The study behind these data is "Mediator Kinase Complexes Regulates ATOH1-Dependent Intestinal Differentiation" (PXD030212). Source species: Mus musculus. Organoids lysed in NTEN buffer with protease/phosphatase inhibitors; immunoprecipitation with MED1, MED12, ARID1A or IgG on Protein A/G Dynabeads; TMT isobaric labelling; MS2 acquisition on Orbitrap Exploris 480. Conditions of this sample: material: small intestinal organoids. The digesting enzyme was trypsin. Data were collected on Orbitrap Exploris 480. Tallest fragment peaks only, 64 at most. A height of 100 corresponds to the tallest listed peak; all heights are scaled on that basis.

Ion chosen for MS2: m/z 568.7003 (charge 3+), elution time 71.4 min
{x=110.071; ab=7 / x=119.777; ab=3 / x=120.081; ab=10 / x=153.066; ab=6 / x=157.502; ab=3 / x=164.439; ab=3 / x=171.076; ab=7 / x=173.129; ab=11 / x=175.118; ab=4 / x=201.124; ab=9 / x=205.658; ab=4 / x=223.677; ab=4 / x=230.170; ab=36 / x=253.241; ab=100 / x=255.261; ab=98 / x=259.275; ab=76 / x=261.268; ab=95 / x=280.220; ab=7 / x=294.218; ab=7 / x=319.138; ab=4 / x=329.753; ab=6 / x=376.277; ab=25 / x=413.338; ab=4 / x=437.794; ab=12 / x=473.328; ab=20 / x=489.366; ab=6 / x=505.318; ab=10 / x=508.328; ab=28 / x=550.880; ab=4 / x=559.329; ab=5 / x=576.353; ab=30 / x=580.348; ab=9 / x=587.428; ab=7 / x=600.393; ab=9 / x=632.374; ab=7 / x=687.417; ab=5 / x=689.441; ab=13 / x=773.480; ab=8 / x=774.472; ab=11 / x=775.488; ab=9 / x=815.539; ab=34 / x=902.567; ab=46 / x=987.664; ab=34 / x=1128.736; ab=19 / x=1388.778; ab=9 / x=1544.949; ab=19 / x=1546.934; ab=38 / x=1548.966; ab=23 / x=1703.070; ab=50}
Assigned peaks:
376.277 → y1
505.318 → y2
576.353 → y3
689.441 → y4
559.329 → y8²⁺
587.428 → b1
294.218 → b1²⁺
815.539 → b3
902.567 → b4
508.328 → b5²⁺
1128.736 → b6
600.393 → b7²⁺
230.170 → whole tag
Top candidate: [TMT6plex]-K[TMT6plex]VESLIAQ[Deamidated]K[TMT6plex], high, 99%
Mods: a TMT 6/10/11-plex tag on the N-terminus, a TMT 6/10/11-plex tag on K1, deamidation on Q8 and a TMT 6/10/11-plex tag on K9 | Chemical formula: C69[13C]12H141N14[15N]3O21 | Stretches of unproven order: V2-E3